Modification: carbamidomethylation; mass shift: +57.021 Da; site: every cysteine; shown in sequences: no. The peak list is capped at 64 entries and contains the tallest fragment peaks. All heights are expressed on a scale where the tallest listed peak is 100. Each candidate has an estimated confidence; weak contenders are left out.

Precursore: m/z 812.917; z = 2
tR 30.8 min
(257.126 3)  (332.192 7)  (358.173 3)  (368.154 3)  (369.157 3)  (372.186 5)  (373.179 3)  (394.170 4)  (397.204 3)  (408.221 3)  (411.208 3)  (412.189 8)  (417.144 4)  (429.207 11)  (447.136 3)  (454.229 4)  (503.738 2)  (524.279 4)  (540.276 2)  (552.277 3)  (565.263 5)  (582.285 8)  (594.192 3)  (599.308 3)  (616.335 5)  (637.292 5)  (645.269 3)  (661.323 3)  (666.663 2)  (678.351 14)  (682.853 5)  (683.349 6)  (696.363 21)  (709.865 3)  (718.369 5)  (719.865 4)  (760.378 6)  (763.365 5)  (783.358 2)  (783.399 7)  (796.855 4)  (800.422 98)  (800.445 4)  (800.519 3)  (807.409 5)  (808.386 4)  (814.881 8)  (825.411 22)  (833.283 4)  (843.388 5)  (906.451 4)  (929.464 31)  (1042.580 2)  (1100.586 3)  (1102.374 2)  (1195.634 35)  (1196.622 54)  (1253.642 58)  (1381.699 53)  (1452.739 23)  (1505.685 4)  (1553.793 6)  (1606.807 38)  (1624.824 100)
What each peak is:
| m/z | ion |
|---|---|
| 332.192 | y3 |
| 358.173 | TAQG internal |
| 372.186 | b4 |
| 397.204 | PGLE internal |
| 429.207 | b5 |
| 540.276 | PSGNIA internal |
| 599.308 | y6-NH3 |
| 616.335 | y6 |
| 678.351 | b8-H2O |
| 696.363 | b8 |
| 783.399 | y8-NH3 |
| 800.422 | y8 |
| 808.386 | b9-NH3 |
| 825.411 | b9 |
| 929.464 | y9 |
| 1196.622 | y12 |
| 1253.642 | y13 |
| 1381.699 | y14 |
| 1452.739 | y15 |
| 1553.793 | y16 |
| 1624.824 | parent |
Peptide: ATAQGPGLEPSGNIANK [0.99]
Chemical formula: C68H113N21O25
Calculated mass: 1623.8216 Da
Intensity explained: 69%
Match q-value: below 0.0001
Observed mass: 1623.819 Da

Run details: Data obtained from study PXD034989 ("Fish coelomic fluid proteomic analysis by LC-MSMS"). The protease here was trypsin. Tandem mass spectra were obtained on timsTOF Pro.